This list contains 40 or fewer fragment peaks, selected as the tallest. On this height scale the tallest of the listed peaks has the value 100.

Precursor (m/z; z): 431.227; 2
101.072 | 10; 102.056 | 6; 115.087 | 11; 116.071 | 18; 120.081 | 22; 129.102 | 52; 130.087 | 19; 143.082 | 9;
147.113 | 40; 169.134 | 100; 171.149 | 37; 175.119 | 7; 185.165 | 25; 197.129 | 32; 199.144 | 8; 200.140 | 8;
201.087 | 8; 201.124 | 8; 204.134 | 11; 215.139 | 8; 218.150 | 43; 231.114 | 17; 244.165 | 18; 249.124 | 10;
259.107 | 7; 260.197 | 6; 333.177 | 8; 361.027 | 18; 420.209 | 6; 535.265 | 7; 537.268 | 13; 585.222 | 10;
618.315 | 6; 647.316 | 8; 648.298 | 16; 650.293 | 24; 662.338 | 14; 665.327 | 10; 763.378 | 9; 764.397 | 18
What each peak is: y1 +K (147.113); y2 +A (218.150); y3 +D (333.177); y5 +GF (537.268); y6 +Q (665.327); y7 +V (764.397); b2 +PV (197.129); y1-H2O (129.102); y1-NH3 (130.087); y2-H2O (200.140); y2-NH3 (201.124); y6-H2O (647.316); y6-NH3 (648.298); a2 (169.134); Q immonium (101.072); F immonium (120.081)
Likeliest peptide: PVQGFDAK (99%)
Chemical formula: C39H60N10O12; Calculated monoisotopic mass: 860.4392 Da; Cleavages seen: 6 of 7; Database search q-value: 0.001; Organism: Bacillus subtilis; Neutral mass: 860.439 Da; Stretches of unproven order: G4-F5

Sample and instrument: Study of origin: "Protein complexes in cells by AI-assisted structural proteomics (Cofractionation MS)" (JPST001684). organism=Bacillus subtilis subsp. subtilis str. 168. Conditions of this sample: strain: 168. Proteolytic enzyme: trypsin. The instrument in this experiment was Q Exactive.